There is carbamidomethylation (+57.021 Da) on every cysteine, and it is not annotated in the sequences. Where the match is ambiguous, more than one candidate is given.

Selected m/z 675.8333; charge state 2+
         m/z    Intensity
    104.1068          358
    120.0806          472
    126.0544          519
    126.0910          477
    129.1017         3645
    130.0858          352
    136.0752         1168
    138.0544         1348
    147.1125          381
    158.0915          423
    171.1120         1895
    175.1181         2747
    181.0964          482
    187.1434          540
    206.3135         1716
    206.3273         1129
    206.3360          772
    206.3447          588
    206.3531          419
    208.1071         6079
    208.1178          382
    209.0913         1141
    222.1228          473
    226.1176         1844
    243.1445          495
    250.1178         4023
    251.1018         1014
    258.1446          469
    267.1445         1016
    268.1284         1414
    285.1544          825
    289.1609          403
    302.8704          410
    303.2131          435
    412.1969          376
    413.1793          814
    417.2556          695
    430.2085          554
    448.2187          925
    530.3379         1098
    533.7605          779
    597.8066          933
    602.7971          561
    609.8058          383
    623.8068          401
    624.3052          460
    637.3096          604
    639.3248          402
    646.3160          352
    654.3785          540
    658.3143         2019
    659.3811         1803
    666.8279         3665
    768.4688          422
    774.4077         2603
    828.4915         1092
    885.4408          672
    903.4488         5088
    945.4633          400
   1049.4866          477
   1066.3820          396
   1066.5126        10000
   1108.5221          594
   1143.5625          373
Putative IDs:
  [+42.0106]-NKYEDEINKR [strong]
  NK[+42.0106]YEDEINKR [very weak]
These differ only in where the modification sits.
Modifications: acetylation on the N-terminus
Formula: C57H91N17O21
Calculated mass: 1349.6575 Da
Error: -4.1 ppm
Share of listed intensity explained: 48%
Backbone bonds with an ion: 9 of 9
Assigned peaks for the first candidate:
- imm(Y), 136.0752
- y1-NH3, 158.0915
- y1, 175.1181
- int NK, 243.1445
- b2-H2O, 267.1445
- b2-NH3, 268.1284
- b2, 285.1544
- y2, 303.2131
- y3, 417.2556
- b3-H2O, 430.2085
- b3, 448.2187
- y4, 530.3379
- y8(2+), 533.7605
- y9(2+), 597.8066
- y5, 659.3811
- p-H2O(2+), 666.8279
- y6, 774.4077
- y7-H2O, 885.4408
- y7, 903.4488
- y8-NH3, 1049.4866
- y8, 1066.5126

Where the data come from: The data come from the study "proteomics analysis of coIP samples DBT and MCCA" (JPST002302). Source organism: Mus musculus. Experimental condition: treatment: anti-DBT antibody pull-down. The sample was digested using trypsin. Fragmentation by HCD; spectra measured on Q Exactive.